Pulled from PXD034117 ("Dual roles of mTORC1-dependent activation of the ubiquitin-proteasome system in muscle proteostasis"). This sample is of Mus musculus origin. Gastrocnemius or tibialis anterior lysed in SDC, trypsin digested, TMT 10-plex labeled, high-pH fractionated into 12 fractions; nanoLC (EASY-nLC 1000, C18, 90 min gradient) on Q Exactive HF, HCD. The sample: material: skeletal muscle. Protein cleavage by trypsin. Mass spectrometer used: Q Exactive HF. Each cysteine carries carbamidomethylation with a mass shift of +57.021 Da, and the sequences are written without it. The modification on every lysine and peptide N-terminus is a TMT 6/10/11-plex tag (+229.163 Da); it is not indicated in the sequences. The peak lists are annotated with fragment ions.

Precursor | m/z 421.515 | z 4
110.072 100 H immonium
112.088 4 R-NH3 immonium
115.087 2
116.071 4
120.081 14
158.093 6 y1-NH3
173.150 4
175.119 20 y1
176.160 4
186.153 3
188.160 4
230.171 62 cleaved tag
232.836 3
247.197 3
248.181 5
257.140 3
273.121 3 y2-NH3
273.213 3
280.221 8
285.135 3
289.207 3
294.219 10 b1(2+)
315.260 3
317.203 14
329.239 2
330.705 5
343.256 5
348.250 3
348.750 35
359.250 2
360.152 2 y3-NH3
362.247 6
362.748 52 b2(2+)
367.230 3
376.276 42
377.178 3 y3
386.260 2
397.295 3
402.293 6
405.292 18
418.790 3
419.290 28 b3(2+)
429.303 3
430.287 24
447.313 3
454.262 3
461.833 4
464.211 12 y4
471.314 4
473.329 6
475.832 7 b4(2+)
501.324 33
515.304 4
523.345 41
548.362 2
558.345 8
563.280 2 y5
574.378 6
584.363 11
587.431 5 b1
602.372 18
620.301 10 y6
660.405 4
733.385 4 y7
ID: KHLIIGVSSDR (very strong, 99%)
Molecular formula: C69[13C]8H133N19[15N]2O20
Theoretical neutral mass: 1682.0245 Da
Intensity explained: 46%
Protein match: ATP synthase F(1) complex subunit gamma, mitochondrial (Atp5f1c, Q91VR2)
Taxon: Mus musculus